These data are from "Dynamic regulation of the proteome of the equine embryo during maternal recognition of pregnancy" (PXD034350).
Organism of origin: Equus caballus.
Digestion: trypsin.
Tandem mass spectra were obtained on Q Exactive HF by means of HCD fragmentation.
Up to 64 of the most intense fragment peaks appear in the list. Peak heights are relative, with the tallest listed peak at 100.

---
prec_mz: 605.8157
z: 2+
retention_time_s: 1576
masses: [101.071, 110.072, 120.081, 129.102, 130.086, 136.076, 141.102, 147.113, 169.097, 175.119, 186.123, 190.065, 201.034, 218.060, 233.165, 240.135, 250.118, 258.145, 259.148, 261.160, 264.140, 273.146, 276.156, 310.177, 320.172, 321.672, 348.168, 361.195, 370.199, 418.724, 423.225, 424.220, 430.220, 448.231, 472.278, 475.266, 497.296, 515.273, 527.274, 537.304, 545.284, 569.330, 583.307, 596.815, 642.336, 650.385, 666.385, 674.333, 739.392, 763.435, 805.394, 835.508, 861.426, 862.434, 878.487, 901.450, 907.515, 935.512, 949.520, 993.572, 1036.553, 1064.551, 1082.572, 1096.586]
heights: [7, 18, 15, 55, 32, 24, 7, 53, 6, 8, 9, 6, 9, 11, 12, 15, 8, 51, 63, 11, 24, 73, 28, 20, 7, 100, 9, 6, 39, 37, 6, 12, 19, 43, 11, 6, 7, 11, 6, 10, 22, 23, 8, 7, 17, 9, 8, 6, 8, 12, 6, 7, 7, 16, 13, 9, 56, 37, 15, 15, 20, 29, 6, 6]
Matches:
#1 GC(cam)GTK(cam)LLNYK: 0.90
Chemical formula: C52H87N15O16S
Monoisotopic mass: 1209.6176 Da
Precursor error: -0.6 ppm
Intensity explained: 22%
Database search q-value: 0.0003
Protein match: Phospholipase A2 (PLA2G2A, A0A9L0RFD9)
Protein positions: 174-183
Organism: Equus caballus
Marked peaks:
y1-H2O	129.102
y1	147.113
y1-NH3	130.086
immonium Y	136.076
y2	310.177
y8	993.572
y3	424.220
b2	218.060
y4	537.304
y5	650.385
b8	901.450
precursor-H2O++	596.815
y8++	497.296
y6	835.508
b6	674.333
a2	190.065